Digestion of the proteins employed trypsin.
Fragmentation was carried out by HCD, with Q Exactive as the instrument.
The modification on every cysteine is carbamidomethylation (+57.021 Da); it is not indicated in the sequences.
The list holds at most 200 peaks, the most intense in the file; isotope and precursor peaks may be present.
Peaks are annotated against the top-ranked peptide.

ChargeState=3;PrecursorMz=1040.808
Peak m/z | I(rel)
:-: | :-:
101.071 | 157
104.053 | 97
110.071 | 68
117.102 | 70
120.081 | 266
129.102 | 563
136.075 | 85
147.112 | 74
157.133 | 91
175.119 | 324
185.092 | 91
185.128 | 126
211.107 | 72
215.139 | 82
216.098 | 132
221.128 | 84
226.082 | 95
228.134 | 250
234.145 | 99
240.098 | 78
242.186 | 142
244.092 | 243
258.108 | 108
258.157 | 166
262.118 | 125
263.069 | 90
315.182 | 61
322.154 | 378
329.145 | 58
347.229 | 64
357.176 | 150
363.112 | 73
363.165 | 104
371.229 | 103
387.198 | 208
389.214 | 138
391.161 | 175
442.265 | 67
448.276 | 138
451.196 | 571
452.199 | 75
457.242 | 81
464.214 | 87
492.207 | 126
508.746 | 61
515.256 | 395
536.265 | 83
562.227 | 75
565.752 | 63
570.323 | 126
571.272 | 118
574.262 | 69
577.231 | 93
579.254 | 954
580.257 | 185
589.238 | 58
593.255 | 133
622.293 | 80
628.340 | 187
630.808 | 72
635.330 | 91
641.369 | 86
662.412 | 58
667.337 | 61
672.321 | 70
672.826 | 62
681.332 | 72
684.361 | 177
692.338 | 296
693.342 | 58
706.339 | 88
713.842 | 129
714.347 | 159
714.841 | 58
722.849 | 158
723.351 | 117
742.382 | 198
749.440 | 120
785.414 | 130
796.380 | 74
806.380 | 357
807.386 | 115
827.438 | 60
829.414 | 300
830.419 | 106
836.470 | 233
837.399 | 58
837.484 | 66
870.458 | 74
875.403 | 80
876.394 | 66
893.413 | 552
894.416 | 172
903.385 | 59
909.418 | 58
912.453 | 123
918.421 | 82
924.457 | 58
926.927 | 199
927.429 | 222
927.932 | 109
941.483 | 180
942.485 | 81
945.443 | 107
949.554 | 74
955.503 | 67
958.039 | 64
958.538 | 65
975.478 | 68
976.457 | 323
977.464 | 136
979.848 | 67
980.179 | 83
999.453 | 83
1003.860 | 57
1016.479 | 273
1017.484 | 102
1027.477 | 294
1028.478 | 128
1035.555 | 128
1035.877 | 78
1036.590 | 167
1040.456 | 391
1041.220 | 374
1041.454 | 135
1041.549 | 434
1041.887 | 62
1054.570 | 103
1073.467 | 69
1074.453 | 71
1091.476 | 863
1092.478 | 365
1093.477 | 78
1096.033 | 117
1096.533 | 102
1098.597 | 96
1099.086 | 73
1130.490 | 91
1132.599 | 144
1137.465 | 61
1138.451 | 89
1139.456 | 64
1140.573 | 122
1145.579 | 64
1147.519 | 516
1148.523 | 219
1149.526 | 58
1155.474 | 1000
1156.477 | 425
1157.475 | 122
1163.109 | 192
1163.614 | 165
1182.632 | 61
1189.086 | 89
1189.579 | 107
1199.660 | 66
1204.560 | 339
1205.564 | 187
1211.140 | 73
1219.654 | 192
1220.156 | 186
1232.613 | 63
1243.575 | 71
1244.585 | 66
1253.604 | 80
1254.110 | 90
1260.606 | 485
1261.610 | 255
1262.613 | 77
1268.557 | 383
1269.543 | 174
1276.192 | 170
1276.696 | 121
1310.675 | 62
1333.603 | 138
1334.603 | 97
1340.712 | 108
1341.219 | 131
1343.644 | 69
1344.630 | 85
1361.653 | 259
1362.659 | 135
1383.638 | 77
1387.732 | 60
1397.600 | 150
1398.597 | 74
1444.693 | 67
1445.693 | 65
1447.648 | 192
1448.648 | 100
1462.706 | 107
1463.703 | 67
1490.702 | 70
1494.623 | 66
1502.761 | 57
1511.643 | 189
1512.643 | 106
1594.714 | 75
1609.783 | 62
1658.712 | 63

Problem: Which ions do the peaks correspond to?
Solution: immonium Q (101.071) | immonium M (104.053) | immonium F (120.081) | y1 (175.119) | internal LT (215.139) | internal NT (216.098) | internal NE-18 (226.082) | internal NI (228.134) | internal QE-18 (240.098) | b2 (242.186) | internal NE (244.092) | internal QE (258.108) | y2-64 (258.157) | internal FN (262.118) | internal DM[Oxidation] (263.069) | y2 (322.154) | internal EAQ (329.145) | internal NEI (357.176) | internal CAM (363.112) | internal TFN (363.165) | b3 (371.229) | y3-64 (387.198) | internal FNE (391.161) | b4 (442.265) | y3 (451.196) | y3 iso1 (452.199) | internal KEAQ (457.242) | internal TTFN (464.214) | internal TFNE (492.207) | b9^2 (508.746) | y4-64 (515.256) | y4-17 (562.227) | b10-17^2 (565.752) | b5 (570.323) | b10^2 (574.262) | y4 (579.254) | y4 iso1 (580.257) | b11-17^2 (622.293) | y5-64 (628.340) | b11^2 (630.808) | b6-17 (667.337) | b12-18^2 (672.321) | b12-18^2 iso1 (672.826) | b12^2 (681.332) | b6 (684.361) | y5 (692.338) | y5 iso1 (693.342) | b13-18^2 (722.849) | b13-18^2 iso1 (723.351) | y6-64 (742.382) | b7 (785.414) | b14-18^2 (796.380) | y6 (806.380) | y6 iso1 (807.386) | y7-64 (829.414) | y7-64 iso1 (830.419) | y7-18 (875.403) | y7-17 (876.394) | y7 (893.413) | y7 iso1 (894.416) | b16-17^2 (918.421) | b16^2 (926.927) | b16^2 iso1 (927.429) | b16^2 iso2 (927.932) | b8 (945.443) | b9-17 (999.453) | b9 (1016.479) | b9 iso1 (1017.484) | y9-64 (1091.476) | y9-64 iso1 (1092.478) | y9-64 iso2 (1093.477) | b10-17 (1130.490) | y9-18 (1137.465) | y9-17 (1138.451) | y9-17 iso1 (1139.456) | b10 (1147.519) | b10 iso1 (1148.523) | b10 iso2 (1149.526) | y9 (1155.474) | y9 iso1 (1156.477) | y9 iso2 (1157.475) | y10-64 (1204.560) | y10-64 iso1 (1205.564) | a11 (1232.613) | b11-17 (1243.575) | b11-17 iso1 (1244.585) | b11 (1260.606) | b11 iso1 (1261.610) | b11 iso2 (1262.613) | y10 (1268.557) | y11-64 (1333.603) | y11-64 iso1 (1334.603) | b12-18 (1343.644) | b12-17 (1344.630) | b12 (1361.653) | b12 iso1 (1362.659) | y11 (1397.600) | y11 iso1 (1398.597) | b13-18 (1444.693) | b13-18 iso1 (1445.693) | y12-64 (1447.648) | y12-64 iso1 (1448.648) | b13 (1462.706) | b13 iso1 (1463.703) | y12-17 (1494.623) | y12 (1511.643) | y12 iso1 (1512.643) | y13-64 (1594.714) | y13 (1658.712)

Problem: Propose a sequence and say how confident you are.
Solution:
1) LKEAQNTCAMLTTFNEIDM[Oxidation]SNIQEM[Oxidation]R - firm

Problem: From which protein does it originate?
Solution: Dihydrolipoyllysine-residue succinyltransferase component of 2-oxoglutarate dehydrogenase complex, mitochondrial (DLST, P36957), residues 238 to 263.

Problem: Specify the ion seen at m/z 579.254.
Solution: Peak at m/z 579.254, assigned y4: the last 4 residues (QEMR), charge 1+.

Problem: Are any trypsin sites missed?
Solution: 1: after K2.